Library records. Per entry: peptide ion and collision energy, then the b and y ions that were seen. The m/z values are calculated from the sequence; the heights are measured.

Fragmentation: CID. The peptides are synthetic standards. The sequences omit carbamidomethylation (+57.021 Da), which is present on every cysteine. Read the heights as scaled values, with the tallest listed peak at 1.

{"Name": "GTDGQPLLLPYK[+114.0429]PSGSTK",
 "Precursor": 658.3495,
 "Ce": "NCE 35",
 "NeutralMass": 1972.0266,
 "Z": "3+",
 "peak_list": {"240.127": [0.01, "y5++"],"248.160": [0.01, "y2"],"274.103": [0.04, "b3"],"288.653": [0.05, "y6++"],"331.125": [0.07, "b4"],"392.214": [0.03, "y4"],"409.722": [0.07, "y7++"],"459.183": [0.21, "b5"],"479.246": [0.17, "y5"],"491.254": [0.04, "y8++"],"539.780": [0.67, "y9++"],"556.236": [0.04, "b6"],"576.299": [0.33, "y6"],"596.322": [0.73, "y10++"],"652.864": [0.04, "y11++"],"669.320": [0.05, "b7"],"699.375": [0.09, "b12++"],"709.406": [0.05, "y12++"],"747.901": [0.22, "b13++"],"757.932": [1.00, "y13++"],"782.404": [0.20, "b8"],"791.417": [0.05, "b14++"],"818.437": [0.04, "y7"],"821.962": [0.54, "y14++"],"850.473": [0.41, "y15++"],"863.444": [0.08, "b16++"],"895.488": [0.49, "b9"],"907.986": [0.81, "y16++"],"913.968": [0.16, "b17++"],"958.510": [0.06, "y17++"],"981.500": [0.02, "y8"],"1078.553": [0.15, "y9"],"1191.637": [0.01, "y10"]}}

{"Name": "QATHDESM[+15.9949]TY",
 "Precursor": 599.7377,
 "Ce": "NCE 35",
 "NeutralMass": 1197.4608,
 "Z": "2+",
 "peak_list": {"182.081": [0.09, "y1"],"283.129": [0.32, "y2"],"430.164": [0.05, "y3"],"438.210": [0.02, "b4"],"449.666": [0.12, "y7++"],"458.677": [0.18, "b8++"],"500.190": [1.00, "y8++"],"509.201": [0.79, "b9++"],"517.196": [0.11, "y4"],"553.237": [0.04, "b5"],"646.239": [0.02, "y5"],"682.279": [0.11, "b6"],"769.311": [0.07, "b7"],"898.325": [0.07, "y7"],"916.346": [0.37, "b8"],"999.372": [0.05, "y8"],"1017.394": [0.11, "b9"]}}

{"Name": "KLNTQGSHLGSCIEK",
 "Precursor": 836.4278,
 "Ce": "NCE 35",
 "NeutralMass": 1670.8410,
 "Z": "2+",
 "peak_list": {"276.155": [0.03, "y2"],"356.229": [0.02, "b3"],"389.239": [0.04, "y3"],"403.707": [0.02, "y7++"],"433.728": [0.01, "b8++"],"457.277": [0.02, "b4"],"472.237": [0.03, "y8++"],"490.270": [0.03, "b9++"],"515.753": [0.03, "y9++"],"544.264": [0.02, "y10++"],"549.270": [0.15, "y4"],"562.296": [0.04, "b11++"],"585.336": [0.08, "b5"],"608.293": [0.02, "y11++"],"636.302": [0.15, "y5"],"642.357": [0.14, "b6"],"658.817": [0.06, "y12++"],"693.324": [0.55, "y6"],"698.854": [0.20, "b13++"],"715.838": [0.38, "y13++"],"729.389": [0.07, "b7"],"763.375": [0.91, "b14++"],"772.380": [1.00, "y14++"],"806.408": [0.38, "y7"],"866.448": [0.18, "b8"],"943.467": [0.24, "y8"],"979.532": [0.36, "b9"],"1030.499": [0.15, "y9"],"1036.553": [0.10, "b10"],"1087.520": [0.54, "y10"],"1123.585": [0.09, "b11"],"1215.579": [0.07, "y11"],"1283.616": [0.08, "b12"],"1316.626": [0.17, "y12"],"1396.700": [0.13, "b13"],"1430.669": [0.06, "y13"],"1525.743": [0.05, "b14"],"1543.753": [0.03, "y14"]}}

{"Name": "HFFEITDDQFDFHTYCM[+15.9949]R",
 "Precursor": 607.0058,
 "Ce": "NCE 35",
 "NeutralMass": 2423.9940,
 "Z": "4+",
 "peak_list": {"281.126": [0.02, "b4++"],"285.135": [0.04, "b2"],"323.128": [0.01, "y4++"],"337.668": [0.11, "b5++"],"373.652": [0.02, "y5++"],"388.192": [0.49, "b6++"],"432.203": [0.06, "b3"],"442.181": [0.05, "y6++"],"445.706": [0.04, "b7++"],"474.197": [0.10, "y10+++"],"482.185": [0.02, "y3"],"503.219": [0.12, "b8++"],"512.540": [0.15, "y11+++"],"515.715": [0.19, "y7++"],"550.882": [0.16, "y12+++"],"561.246": [0.46, "b4"],"567.249": [0.11, "b9++"],"573.229": [0.35, "y8++"],"584.564": [0.50, "y13+++"],"594.258": [0.09, "b14+++"],"622.259": [0.07, "y14+++"],"640.783": [0.09, "b10++"],"645.248": [0.02, "y4"],"646.763": [1.00, "y9++"],"648.613": [0.04, "b15+++"],"674.330": [0.74, "b5"],"698.296": [0.02, "b11++"],"701.956": [0.08, "b16+++"],"710.792": [0.37, "y10++"],"746.296": [0.03, "y5"],"750.968": [0.02, "b17+++"],"763.319": [0.02, "y17+++"],"768.306": [0.49, "y11++"],"771.830": [0.02, "b12++"],"775.377": [0.19, "b6"],"825.819": [0.88, "y12++"],"876.343": [0.48, "y13++"],"890.404": [0.08, "b7"],"932.885": [0.02, "y14++"],"1005.431": [0.03, "b8"],"1133.490": [0.02, "b9"]}}